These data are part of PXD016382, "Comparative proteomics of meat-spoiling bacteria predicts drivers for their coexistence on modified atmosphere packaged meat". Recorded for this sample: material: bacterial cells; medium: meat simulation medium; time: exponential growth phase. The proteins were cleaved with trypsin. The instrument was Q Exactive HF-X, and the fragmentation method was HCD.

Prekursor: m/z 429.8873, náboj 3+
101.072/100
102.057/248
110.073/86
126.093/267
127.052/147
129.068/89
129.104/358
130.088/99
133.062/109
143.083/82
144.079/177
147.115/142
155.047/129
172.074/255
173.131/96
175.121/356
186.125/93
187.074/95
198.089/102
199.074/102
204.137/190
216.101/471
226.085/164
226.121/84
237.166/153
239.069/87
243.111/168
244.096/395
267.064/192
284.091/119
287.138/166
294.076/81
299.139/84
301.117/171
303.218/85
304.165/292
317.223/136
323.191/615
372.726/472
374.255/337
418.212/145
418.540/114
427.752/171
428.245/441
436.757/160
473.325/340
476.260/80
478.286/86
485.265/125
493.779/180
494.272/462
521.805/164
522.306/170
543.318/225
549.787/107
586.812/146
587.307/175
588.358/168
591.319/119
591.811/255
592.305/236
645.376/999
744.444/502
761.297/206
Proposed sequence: NGEN[+0.9840]QVGDVAKR
P(correct): 75%
Alternatives: N[+0.9840]GENQVGDVAKR - 20%
Measured neutral mass: 1286.640 Da
Fragment ions (best match):
- y6, 645.376
- y6²⁺, 323.191
- y7, 744.444
- y7²⁺, 372.726
- int(N[+0.9840]Q-CO), 216.101
- y9²⁺, 494.272
- y8-NH3²⁺, 428.245
- int(N[+0.9840]Q), 244.096
- y1, 175.121
- y4, 473.325
- y3, 374.255
- b2, 172.074
- immonium E, 102.057
- a2, 144.079
- y11²⁺, 587.307
- y8-H2O²⁺, 427.752
- b3, 301.117
- y5, 588.358
- y8²⁺, 436.757
- y4²⁺, 237.166
- b2-NH3, 155.047
- y9-H2O²⁺, 485.265
- b3-NH3, 284.091
- y10-H2O²⁺, 549.787
- immonium Q, 101.072
- int(GE), 187.074
- y2, 303.218